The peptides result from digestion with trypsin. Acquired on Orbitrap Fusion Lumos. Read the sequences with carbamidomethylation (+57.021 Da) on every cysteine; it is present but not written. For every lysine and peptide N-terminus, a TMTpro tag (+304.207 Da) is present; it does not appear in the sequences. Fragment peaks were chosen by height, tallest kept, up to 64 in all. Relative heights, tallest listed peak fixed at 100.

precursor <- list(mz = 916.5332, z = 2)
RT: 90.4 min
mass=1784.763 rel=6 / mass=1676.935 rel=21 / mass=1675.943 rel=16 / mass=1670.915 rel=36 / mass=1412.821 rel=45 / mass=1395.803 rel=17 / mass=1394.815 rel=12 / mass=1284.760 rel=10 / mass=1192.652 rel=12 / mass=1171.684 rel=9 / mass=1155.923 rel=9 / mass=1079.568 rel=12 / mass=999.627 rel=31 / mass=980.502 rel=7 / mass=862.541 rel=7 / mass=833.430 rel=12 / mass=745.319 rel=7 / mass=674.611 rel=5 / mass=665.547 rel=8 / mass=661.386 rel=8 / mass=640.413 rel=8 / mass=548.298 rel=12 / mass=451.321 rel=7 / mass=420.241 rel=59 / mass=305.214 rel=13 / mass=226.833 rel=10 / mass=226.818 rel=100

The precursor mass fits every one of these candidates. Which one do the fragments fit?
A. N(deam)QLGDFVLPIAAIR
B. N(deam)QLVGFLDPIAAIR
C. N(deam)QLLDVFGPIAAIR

A; N(deam)QLGDFVLPIAAIR. The matched b and y ions number 12 for A, 8 for B and 8 for C.

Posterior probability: 99%
Labelled peaks: 305.214 (tag ion), 420.241 (b1), 548.298 (b2), 640.413 (y6), 661.386 (b3), 833.430 (b5), 980.502 (b6), 999.627 (y9), 1079.568 (b7), 1171.684 (y11), 1192.652 (b8), 1284.760 (y12), 1394.815 (y13-H2O), 1395.803 (y13-NH3), 1412.821 (y13)